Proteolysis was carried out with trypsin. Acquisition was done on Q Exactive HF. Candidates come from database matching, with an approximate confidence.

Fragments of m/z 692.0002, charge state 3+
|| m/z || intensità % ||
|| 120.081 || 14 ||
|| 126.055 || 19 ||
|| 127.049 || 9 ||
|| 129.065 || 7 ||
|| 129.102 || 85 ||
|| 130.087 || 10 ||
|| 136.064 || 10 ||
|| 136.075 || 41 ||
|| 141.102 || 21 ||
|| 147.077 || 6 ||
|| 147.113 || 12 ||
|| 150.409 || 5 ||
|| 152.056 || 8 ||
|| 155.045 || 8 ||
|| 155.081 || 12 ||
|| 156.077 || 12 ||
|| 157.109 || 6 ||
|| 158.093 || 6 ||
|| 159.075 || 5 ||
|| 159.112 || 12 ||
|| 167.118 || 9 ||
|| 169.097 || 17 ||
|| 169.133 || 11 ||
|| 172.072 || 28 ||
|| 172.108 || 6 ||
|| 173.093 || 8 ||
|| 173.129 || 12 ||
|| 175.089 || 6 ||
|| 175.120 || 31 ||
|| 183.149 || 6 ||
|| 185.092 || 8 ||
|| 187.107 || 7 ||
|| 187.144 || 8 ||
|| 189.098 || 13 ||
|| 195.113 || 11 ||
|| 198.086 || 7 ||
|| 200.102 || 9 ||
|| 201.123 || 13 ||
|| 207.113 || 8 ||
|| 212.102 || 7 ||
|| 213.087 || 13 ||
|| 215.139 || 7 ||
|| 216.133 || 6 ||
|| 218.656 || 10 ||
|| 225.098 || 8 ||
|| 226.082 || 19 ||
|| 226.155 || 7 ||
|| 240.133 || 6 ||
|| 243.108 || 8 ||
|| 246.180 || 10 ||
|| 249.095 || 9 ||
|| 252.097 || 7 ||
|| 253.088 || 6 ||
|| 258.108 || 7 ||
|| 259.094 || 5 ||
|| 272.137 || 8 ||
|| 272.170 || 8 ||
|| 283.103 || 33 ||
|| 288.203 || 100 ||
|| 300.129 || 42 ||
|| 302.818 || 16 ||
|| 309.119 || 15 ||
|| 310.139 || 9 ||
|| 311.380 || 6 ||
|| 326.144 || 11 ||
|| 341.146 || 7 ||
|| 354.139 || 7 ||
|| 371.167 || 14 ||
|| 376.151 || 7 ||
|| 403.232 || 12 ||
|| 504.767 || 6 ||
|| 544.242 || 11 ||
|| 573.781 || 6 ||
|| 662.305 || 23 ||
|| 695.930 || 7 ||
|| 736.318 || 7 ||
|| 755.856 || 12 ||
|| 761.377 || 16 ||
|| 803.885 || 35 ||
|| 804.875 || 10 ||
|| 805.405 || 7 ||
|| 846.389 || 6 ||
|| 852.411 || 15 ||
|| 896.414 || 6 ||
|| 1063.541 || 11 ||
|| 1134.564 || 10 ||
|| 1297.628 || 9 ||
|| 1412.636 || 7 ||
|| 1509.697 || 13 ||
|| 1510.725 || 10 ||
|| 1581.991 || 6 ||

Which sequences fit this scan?
GNQAPPPDYASSKVGSDDLR
Estimated probability: 0.99

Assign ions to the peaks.
136.075 = immonium Y, 155.045 = b2-NH3, 157.109 = y1-H2O, 158.093 = y1-NH3, 172.072 = b2, 175.120 = y1, 272.137 = a3, 283.103 = b3-NH3, 288.203 = y2, 300.129 = b3, 310.139 = internal-PPD, 354.139 = b4-NH3, 371.167 = b4, 376.151 = internal-PDY, 403.232 = y3, 544.242 = internal-PPDYA, 662.305 = y6, 761.377 = y7, 803.885 = y15(2+), 852.411 = y16(2+), 1063.541 = y10, 1134.564 = y11, 1297.628 = y12, 1509.697 = y14

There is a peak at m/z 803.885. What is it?
mz=803.885; ion=y15(2+); description=the last 15 residues (PPDYASSKVGSDDLR), charge 2+

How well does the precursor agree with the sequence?
Calc. m/z 691.9994, error +1.2 ppm.

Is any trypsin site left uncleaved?
Yes, 1; the enzyme did not cut after K13.